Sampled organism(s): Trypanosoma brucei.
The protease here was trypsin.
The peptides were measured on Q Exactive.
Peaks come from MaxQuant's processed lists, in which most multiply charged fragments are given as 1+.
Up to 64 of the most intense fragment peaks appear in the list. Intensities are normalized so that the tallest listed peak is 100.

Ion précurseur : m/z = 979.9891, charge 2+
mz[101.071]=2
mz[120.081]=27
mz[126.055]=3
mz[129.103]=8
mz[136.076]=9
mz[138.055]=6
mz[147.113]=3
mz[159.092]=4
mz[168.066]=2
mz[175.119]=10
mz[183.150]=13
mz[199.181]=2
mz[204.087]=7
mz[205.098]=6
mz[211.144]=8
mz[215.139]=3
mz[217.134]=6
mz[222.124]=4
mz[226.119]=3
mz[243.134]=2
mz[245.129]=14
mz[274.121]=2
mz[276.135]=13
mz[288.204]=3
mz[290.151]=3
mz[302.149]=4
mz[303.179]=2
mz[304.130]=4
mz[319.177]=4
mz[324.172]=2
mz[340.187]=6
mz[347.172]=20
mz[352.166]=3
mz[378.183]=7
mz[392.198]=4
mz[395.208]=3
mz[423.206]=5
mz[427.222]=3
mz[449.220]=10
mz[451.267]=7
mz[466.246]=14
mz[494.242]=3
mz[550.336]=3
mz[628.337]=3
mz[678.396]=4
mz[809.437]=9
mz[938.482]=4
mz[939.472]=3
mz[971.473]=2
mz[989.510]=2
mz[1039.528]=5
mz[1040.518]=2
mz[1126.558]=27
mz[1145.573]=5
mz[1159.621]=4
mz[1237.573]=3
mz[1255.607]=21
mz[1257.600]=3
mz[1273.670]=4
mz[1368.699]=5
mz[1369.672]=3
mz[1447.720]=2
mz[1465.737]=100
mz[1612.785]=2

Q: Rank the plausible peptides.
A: AAFGFPLESTEMQVYLR
Match probability: 99%

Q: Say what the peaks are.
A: 101.07 -> imm. Q | 120.08 -> imm. F | 136.08 -> imm. Y | 175.12 -> y1 | 183.15 -> int. PL-CO | 205.10 -> int. FG | 211.14 -> int. PL | 215.14 -> int. LE-CO | 217.13 -> int. FP-CO | 243.13 -> int. LE | 245.13 -> int. FP | 276.14 -> int. AFG | 288.20 -> y2 | 290.15 -> b3 | 302.15 -> int. GFP | 319.18 -> a4 | 340.19 -> int. PLE | 347.17 -> b4 | 352.17 -> int. FGF | 423.21 -> int. AFGF | 427.22 -> int. PLES | 449.22 -> int. FGFP | 451.27 -> y3 | 466.25 -> a5 | 494.24 -> b5 | 550.34 -> y4 | 678.40 -> y5 | 809.44 -> y6 | 938.48 -> y7 | 971.47 -> p-NH3 2+ | 1039.53 -> y8 | 1126.56 -> y9 | 1255.61 -> y10 | 1368.70 -> y11 | 1447.72 -> y12-H2O | 1465.74 -> y12

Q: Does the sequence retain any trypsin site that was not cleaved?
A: Missed cleavages: none.